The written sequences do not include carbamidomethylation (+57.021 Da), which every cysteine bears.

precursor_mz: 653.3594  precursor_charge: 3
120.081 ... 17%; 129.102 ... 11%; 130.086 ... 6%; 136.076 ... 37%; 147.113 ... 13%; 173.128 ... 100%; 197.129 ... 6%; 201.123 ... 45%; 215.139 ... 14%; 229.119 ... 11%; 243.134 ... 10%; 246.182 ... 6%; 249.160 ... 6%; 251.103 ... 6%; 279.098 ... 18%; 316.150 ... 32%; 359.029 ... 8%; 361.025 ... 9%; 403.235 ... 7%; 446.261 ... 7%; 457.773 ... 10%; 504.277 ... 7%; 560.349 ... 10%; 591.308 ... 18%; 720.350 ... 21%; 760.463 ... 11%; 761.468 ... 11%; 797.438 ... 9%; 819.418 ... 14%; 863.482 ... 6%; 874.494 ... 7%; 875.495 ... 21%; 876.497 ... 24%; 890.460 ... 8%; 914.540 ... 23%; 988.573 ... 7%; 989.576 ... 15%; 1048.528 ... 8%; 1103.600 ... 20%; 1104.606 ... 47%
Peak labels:
y1 147.11
y4 403.24
y5 504.28
y6 591.31
y7 720.35
y8 819.42
y9 890.46
y11 1048.53
b2 243.13
b7 797.44
y1-H2O 129.10
y1-NH3 130.09
y2-NH3 201.12
a2 215.14
int. VES 316.15
Likeliest peptide: ELLELQALSAAVESTGQAK (secure, 99%)
PTMs: none | Monoisotopic mass: 1957.0368 Da | Precursor mass error: +10.0 ppm | Share of listed intensity explained: 34% | Cleavages seen: 10 of 18 | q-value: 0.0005 | Neutral mass: 1957.056 Da | Stretches of unproven order: E1-L2, L3-A7, S9-A10, G16-A18

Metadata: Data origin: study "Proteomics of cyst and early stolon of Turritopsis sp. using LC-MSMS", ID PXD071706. Sample conditions: organism: Turritopsis sp; material: cyst; treatment: mechanical injury. For digestion, trypsin was used. The mass spectrometer used was LTQ Orbitrap, with HCD as the fragmentation method.